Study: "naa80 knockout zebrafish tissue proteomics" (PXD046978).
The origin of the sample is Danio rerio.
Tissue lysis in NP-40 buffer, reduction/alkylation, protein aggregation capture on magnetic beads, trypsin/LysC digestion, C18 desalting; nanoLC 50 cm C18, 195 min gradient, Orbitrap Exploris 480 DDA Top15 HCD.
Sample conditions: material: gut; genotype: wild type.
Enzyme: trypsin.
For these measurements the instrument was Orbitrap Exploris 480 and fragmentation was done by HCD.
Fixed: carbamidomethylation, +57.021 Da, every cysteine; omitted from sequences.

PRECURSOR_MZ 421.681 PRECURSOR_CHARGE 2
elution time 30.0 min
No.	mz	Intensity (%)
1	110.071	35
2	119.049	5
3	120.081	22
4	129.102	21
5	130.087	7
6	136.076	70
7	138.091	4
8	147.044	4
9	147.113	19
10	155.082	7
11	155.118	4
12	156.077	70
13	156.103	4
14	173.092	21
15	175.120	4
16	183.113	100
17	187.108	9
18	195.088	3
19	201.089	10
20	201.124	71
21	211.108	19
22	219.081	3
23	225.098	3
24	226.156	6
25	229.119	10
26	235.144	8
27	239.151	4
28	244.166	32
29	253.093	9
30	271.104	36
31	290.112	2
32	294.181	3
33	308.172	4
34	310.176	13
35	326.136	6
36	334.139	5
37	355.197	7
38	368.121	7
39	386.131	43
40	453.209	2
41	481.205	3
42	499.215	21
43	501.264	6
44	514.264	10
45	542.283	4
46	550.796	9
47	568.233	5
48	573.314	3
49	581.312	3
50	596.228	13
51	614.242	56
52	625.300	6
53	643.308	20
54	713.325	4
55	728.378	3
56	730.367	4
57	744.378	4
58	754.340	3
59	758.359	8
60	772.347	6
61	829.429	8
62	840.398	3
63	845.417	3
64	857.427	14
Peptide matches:
* EVDLDDH, firm
Backbone bonds with an ion: 5 of 6
Order not shown by the fragments: E1-V2
Assignments: 201.124: a2 | 156.077: y1 | 614.242: y5 | 386.131: y3 | 271.104: y2 | 110.071: Imm-H | 499.215: y4 | 211.108: b2-H2O | 596.228: y5-H2O | 229.119: b2 | 253.093: y2-H2O | 368.121: y3-H2O | 326.136: b3-H2O | 481.205: y4-H2O